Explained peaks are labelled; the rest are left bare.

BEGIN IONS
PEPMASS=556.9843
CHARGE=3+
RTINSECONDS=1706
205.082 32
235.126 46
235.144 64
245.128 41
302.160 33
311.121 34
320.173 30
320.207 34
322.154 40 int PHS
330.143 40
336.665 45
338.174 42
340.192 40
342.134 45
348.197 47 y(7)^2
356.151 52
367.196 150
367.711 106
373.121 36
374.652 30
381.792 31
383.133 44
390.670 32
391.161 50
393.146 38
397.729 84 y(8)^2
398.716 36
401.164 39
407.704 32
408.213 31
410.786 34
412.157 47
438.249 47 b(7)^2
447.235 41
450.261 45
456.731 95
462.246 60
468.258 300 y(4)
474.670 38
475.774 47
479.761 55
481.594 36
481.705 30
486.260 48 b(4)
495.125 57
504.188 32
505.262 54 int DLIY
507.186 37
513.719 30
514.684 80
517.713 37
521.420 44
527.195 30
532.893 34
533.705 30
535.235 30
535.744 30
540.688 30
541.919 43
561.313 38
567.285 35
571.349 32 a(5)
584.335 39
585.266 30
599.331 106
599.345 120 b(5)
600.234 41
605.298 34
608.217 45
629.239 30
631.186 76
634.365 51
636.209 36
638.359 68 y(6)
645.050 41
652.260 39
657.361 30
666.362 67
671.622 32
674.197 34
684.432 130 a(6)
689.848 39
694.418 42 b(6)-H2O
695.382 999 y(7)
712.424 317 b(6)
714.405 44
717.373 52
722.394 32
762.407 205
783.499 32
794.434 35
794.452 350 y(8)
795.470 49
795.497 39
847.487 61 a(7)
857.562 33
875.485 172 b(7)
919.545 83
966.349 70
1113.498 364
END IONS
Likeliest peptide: LEKDLIYVGGLPHSK - 99%
Calculated monoisotopic mass: 1667.9247 Da
Precursor mass error: +3.8 ppm
Backbone bonds with an ion: 7 of 14
Protein match: Laminin subunit alpha-1 (Lama1, P19137)
Protein positions: 2436-2450

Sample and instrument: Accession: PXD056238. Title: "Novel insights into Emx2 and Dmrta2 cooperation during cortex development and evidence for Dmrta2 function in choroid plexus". Species: Mus musculus. Proteolysis: trypsin. The experiment used timsTOF Pro as its mass spectrometer.